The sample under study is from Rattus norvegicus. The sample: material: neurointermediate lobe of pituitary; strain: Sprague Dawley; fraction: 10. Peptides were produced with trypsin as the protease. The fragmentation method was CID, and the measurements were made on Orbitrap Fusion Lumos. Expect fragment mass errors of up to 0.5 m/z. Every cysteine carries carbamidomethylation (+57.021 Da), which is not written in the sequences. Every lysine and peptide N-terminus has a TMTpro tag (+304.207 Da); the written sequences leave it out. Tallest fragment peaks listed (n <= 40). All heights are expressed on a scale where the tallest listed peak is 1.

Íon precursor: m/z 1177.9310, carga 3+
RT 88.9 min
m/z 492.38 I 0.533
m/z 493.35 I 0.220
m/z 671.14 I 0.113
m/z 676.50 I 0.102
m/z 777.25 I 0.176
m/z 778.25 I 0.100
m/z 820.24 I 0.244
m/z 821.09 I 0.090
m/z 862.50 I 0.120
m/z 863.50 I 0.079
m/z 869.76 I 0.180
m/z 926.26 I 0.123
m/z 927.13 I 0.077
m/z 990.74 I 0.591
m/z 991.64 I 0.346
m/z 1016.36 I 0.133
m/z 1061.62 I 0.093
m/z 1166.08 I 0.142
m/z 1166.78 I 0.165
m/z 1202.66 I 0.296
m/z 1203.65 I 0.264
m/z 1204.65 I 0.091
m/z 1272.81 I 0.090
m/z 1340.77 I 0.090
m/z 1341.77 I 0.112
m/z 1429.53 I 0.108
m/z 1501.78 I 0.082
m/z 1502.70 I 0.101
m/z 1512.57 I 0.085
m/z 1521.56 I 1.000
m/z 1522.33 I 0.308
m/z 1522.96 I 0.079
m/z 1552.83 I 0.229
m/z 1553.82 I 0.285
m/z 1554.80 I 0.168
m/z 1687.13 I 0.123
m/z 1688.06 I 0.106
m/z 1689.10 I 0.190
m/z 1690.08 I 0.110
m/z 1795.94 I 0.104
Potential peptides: {"ELEGEQPDGLEHVLEPDTEKADGPYR": "90%"}
Chemical formula: C141[13C]14H241N35[15N]4O54 | Precursor mass error: +1.4 ppm | Matched intensity: 49% | Backbone bonds with an ion: 10 of 25 | Protein: Pro-opiomelanocortin (Pomc, A6HAG4) | Protein positions: 196-221 | Organism: Rattus norvegicus | Precursor neutral mass: 3530.771 Da | Residues the ladder does not order: E1-E3, G4-E5, Q6-D8, G9-E11, P16-D17, T18-D22, G23-R26
Assignments:
mz,ion
492.38,y4
493.35,y4 M+1
671.14,y9++
676.50,b3
777.25,y11++
820.24,b12++
862.50,b5
863.50,b5 M+1
869.76,b13++
926.26,b14++
990.74,b15++
1016.36,y15++
1166.08,y18++
1202.66,b8
1203.65,b8 M+1
1340.77,y9
1501.78,b11
1552.83,y11